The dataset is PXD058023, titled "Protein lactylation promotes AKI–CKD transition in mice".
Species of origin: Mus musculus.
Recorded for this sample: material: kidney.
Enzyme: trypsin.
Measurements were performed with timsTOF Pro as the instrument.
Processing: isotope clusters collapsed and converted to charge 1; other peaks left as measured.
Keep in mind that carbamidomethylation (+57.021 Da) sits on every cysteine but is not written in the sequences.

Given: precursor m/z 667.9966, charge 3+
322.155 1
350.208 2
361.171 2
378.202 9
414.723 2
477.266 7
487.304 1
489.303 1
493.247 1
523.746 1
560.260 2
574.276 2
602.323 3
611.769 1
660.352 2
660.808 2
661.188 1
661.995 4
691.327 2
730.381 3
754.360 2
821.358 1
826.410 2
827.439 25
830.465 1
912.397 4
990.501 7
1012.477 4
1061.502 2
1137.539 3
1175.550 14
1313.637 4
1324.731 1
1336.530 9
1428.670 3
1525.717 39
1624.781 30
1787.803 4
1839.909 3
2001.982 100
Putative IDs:
#1 YK(hib)VPDHWYPQDLQAR (prob. 90%)
Mass error: -3.2 ppm | Protein match: Glutathione S-transferase theta-1 (Gstt1, Q64471) | Location: 78-92 | Taxon: Mus musculus | Residues whose order the peaks leave open: Y1-K2, L12-R15
What each peak is: a2 (350.21); b2-NH3 (361.17); b2 (378.20); b3 (477.27); y4 (487.30); y5 (602.32); precursor-H2O 3+ (662.00); y6 (730.38); y12-H2O 2+ (754.36); b6 (826.41); y7 (827.44); y8 (990.50); b7 (1012.48); b8 (1175.55); y10 (1313.64); y11 (1428.67); y12 (1525.72); y13 (1624.78); precursor (2001.98)